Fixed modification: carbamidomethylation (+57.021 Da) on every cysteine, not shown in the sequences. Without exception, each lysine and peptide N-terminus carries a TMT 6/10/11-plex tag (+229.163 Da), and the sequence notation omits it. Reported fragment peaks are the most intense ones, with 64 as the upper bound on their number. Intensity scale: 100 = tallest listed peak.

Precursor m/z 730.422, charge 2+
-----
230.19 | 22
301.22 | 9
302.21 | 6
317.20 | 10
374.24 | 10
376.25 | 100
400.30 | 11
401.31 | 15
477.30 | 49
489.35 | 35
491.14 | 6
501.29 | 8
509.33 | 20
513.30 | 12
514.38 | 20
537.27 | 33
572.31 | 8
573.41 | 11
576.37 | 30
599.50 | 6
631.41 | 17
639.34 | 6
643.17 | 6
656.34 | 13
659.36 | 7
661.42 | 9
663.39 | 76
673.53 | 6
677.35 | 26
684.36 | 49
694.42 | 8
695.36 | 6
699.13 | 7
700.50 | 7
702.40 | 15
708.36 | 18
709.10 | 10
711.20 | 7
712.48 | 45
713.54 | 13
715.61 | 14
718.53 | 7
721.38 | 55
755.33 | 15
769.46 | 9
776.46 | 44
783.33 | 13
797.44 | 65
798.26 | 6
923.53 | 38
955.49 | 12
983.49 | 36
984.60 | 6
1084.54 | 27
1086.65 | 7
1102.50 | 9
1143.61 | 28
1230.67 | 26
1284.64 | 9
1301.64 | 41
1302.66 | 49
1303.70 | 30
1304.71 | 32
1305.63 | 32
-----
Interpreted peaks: 376.25 is y1, 663.39 is y3, 797.44 is b5, 721.38 is precursor-18^2+, 684.36 is b4, 477.30 is y2, 776.46 is y4, 923.53 is y5, 983.49 is b6, 537.27 is b3, 1143.61 is y7, 1084.54 is b7, 509.33 is a3, 656.34 is a4, 955.49 is a6, 317.20 is b1, 374.24 is b2, 769.46 is a5, 572.31 is y7^2+, 1086.65 is y6, 798.26 is b5 13C, 984.60 is b6 13C
Sequence: SGYFLWTK
Assignment confidence: confident, 99%
Modified residues: only the fixed ones; Molecular formula: C66[13C]8H108N12[15N]2O16; Matched intensity: 51%; Residues the ladder does not order: none

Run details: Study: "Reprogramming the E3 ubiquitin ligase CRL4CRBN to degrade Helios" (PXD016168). The sample was obtained from Homo sapiens. Sample conditions: run type: fraction series; strain: Jurkat; material: cells; health: T-cell acute lymphoblastic leukemia cell line; time: 4 hours; tmt channels: vehicle (DMSO) x3, ALV1 1 µM, ALV2 1 µM; fraction: 4. Protease: trypsin. Recorded with CID fragmentation (instrument: Orbitrap Fusion Lumos). Expect fragment mass errors of up to 0.5 m/z.